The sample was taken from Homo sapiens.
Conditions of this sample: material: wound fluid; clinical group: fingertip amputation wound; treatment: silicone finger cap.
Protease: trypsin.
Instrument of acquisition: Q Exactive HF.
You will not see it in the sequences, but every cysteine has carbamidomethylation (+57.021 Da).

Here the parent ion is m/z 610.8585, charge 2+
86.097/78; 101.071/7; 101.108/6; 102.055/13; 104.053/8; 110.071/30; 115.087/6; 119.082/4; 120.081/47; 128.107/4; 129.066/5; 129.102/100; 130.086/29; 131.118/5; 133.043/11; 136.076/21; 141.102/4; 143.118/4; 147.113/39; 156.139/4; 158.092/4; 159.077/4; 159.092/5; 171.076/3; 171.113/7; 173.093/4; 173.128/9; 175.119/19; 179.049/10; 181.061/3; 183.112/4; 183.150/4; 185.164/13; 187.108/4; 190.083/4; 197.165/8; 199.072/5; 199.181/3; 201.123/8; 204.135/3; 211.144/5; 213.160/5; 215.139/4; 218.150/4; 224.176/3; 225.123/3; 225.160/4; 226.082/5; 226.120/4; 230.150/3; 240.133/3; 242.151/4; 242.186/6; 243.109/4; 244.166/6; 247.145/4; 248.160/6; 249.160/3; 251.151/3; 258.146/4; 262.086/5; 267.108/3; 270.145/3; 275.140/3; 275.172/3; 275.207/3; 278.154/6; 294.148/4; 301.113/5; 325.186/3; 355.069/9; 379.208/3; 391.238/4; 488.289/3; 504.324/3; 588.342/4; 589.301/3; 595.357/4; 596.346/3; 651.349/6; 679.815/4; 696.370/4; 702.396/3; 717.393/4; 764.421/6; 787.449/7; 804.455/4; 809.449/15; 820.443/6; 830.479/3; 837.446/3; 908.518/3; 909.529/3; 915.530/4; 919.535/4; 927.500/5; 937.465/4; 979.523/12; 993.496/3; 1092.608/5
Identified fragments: 147.113 (y1 +K), 278.154 (y2 +M), 391.238 (y3 +L), 504.324 (y4 +L), 979.523 (y8), 1092.608 (y9 +L), 242.186 (b2 +KL), 717.393 (b6), 830.479 (b7 +L), 129.102 (y1-H2O), 130.086 (y1-NH3), 224.176 (b2-H2O), 225.160 (b2-NH3), 101.108 (a1), 86.097 (immonium L/I), 104.053 (immonium M), 159.092 (immonium W)
Ranked matches:
* KLSSW(+15.99)VLLMK (confidence 70%)
Measured neutral mass: 1219.702 Da